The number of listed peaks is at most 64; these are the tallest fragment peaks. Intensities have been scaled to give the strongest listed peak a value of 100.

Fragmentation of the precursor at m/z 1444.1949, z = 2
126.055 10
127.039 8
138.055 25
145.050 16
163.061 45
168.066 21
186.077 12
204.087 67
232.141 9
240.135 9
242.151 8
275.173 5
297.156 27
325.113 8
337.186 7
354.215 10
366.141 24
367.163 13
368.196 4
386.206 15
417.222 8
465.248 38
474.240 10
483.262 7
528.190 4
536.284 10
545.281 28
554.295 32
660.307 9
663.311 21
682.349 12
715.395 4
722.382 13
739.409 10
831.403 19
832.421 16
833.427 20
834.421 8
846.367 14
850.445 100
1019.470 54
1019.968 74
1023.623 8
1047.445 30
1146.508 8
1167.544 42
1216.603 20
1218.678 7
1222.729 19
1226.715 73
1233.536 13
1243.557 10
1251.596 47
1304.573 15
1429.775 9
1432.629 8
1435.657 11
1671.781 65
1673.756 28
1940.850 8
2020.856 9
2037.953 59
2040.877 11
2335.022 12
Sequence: GSLQPAPAQPPGDPAAQASVSNGEDAGGGAGR [0.99]
Calculated monoisotopic mass: 2886.3492 Da
Mass error: +9.0 ppm
Backbone bonds with an ion: 18 of 31
Protein: Ubiquitin domain-containing protein UBFD1 (UBFD1, O14562)
Taxon: Homo sapiens
Observed mass: 2886.375 Da
Residues the ladder does not order: G1-Q4, P7-A8, P11-D13, P14-A16, S21-N22, G23-E24, G28-A30, G31-R32
Peak identities:
126.055 10 unknown
127.039 8 unknown
138.055 25 unknown
145.050 16 unknown
163.061 45 unknown
168.066 21 unknown
186.077 12 unknown
204.087 67 unknown
232.141 9 y2
240.135 9 b3-H2O
242.151 8 LQ internal
275.173 5 unknown
297.156 27 QPA internal
325.113 8 unknown
337.186 7 PAPA internal
354.215 10 unknown
366.141 24 unknown
367.163 13 PPGD internal
368.196 4 b4-H2O
386.206 15 b4
417.222 8 y5
465.248 38 b5-H2O
474.240 10 y6
483.262 7 b5
528.190 4 unknown
536.284 10 b6-H2O
545.281 28 y7
554.295 32 b6
660.307 9 y8
663.311 21 unknown
682.349 12 unknown
715.395 4 unknown
722.382 13 b8
739.409 10 unknown
831.403 19 unknown
832.421 16 b9-H2O
833.427 20 b9-NH3
834.421 8 unknown
846.367 14 y10
850.445 100 b9
1019.470 54 y23^2+
1019.968 74 y23^2+ M+1
1023.623 8 unknown
1047.445 30 y12
1146.508 8 y13
1167.544 42 y26^2+
1216.603 20 b13
1218.678 7 unknown
1222.729 19 unknown
1226.715 73 unknown
1233.536 13 y14
1243.557 10 unknown
1251.596 47 y28^2+
1304.573 15 y15
1429.775 9 unknown
1432.629 8 y16
1435.657 11 parent-NH3^2+
1671.781 65 y19
1673.756 28 unknown
1940.850 8 y22
2020.856 9 y23-NH3
2037.953 59 y23
2040.877 11 unknown
2335.022 12 unknown

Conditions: organism=Homo sapiens. Recorded for this sample: extract: whole proteome; method: triplex SILAC (light/medium/heavy), basic reversed-phase fractionation, Q Exactive; silac mix: light DMSO, medium lenalidomide 1 uM, heavy lenalidomide 10 uM; fraction: 13. Proteolytic enzyme: trypsin. Fragmentation was done with HCD.